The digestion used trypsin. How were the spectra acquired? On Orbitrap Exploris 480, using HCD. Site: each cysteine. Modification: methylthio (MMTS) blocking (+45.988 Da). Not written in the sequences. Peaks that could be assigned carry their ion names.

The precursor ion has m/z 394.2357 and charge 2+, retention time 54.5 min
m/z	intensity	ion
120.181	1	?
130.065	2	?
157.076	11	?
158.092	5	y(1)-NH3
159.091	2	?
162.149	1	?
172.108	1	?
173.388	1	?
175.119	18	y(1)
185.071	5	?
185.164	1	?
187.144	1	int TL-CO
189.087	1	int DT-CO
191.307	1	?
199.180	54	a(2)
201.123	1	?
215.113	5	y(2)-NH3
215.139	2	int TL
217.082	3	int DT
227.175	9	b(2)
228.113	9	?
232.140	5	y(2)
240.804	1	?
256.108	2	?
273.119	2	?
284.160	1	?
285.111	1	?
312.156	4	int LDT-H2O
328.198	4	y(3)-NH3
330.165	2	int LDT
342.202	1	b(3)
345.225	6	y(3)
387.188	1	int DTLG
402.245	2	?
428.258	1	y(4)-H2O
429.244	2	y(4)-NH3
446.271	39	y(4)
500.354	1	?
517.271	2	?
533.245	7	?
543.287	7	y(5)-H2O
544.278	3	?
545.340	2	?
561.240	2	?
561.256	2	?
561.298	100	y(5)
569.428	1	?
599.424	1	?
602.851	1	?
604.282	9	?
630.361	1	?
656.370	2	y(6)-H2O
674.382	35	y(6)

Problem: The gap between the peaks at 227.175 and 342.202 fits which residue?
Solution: gap=115.027; residue=aspartate (D); residue mass=115.027

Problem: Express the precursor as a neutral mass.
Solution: Using (m/z − 1.00728) × 2, the mass is 786.457 Da.

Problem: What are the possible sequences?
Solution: LLDTLGR
Match probability: 95%

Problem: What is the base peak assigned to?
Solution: The annotation at m/z 561.298 is y(5), which stands for the last 5 residues (DTLGR), charge 1+.

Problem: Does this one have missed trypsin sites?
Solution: It has none.

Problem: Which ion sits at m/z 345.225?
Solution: The ion y(3) gives the peak at m/z 345.225; it corresponds to the last 3 residues (LGR), charge 1+.

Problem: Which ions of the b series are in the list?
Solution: b2 and b3.